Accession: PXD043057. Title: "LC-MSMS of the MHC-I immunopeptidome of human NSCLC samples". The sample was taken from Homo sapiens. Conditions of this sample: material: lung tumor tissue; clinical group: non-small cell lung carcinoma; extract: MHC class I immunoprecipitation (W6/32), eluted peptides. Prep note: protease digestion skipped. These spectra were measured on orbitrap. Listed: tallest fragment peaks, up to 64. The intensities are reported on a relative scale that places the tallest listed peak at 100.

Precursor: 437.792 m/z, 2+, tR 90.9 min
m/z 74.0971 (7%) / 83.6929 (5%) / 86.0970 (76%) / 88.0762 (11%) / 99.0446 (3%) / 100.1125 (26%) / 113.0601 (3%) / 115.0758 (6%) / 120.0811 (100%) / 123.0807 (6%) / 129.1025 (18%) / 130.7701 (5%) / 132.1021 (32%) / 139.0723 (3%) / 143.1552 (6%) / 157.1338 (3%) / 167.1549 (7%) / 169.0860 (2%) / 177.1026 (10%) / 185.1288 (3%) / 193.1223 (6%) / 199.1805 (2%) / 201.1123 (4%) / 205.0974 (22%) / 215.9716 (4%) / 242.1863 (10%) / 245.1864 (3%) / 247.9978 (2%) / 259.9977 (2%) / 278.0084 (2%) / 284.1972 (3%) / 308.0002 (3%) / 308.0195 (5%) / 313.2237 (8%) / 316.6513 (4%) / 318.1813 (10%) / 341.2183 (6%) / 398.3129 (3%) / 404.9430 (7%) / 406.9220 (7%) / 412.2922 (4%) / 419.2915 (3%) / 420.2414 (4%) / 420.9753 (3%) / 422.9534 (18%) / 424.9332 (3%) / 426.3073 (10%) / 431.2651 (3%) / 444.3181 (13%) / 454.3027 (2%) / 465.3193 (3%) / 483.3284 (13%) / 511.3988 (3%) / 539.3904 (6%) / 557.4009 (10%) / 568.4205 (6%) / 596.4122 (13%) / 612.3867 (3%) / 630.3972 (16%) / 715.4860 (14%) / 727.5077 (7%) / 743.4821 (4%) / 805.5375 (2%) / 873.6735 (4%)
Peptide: FGLLKAIL
Reliability: near certain, 99%
PTMs: none
Calculated monoisotopic mass: 873.5688 Da
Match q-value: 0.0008
Source protein: Small subunit processome component 20 homolog (UTP20, O75691)
Location: 2225-2232
Taxon: Homo sapiens
Identified fragments:
86.0970  imm(L/I)
120.0811  imm(F)
132.1021  y1
157.1338  int. AI-CO
177.1026  a2
185.1288  int. AI
205.0974  b2
242.1863  int. LK
245.1864  y2
284.1972  int. GLL
313.2237  int. LKA
318.1813  b3
412.2922  int. GLLK
426.3073  y4-H2O
431.2651  b4
444.3181  y4
557.4009  y5
612.3867  b6-H2O
630.3972  b6
715.4860  a7
727.5077  y7
743.4821  b7